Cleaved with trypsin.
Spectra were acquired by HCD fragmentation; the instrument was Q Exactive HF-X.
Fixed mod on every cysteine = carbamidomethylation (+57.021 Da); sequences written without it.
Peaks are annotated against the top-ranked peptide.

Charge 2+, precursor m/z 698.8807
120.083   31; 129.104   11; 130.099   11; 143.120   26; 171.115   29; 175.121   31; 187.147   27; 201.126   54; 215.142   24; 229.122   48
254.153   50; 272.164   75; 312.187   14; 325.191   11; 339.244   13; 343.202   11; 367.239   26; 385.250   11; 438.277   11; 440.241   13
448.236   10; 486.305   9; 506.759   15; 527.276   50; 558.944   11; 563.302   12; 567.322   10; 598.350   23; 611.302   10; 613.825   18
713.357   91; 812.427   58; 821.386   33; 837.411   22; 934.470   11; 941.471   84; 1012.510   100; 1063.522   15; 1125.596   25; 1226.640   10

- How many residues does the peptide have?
  Residues: 12.

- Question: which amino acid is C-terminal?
  Arginine, written R.

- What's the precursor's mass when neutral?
  (m/z − 1.00728) × 2 = 1395.747 Da.

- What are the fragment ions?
  y1 +R 175.121 | y3 +QH 440.241 | y4 +S 527.276 | y5 +W 713.357 | y6 +V 812.427 | y7 +E 941.471 | y8 +A 1012.510 | y8(2+) 506.759 | y9 +L 1125.596 | y9(2+) 563.302 | y10 +T 1226.640 | y10(2+) 613.825 | b2 +GL 171.115 | b3 +T 272.164 | b4 +L 385.250 | b3-18 254.153 | b4-18 367.239 | b5-18 438.277 | b6-18 567.322 | a2 143.120 | int(LT-28) 187.147 | int(EV-28) 201.126 | int(LT) 215.142 | int(EV) 229.122

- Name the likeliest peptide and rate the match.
  GLTLAEVWSQHR
Estimated confidence: 0.99

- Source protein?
  Mannose-6-phosphate isomerase (manA, A0AAW8R8Z0, Carnobacterium divergens), residues 57 to 68.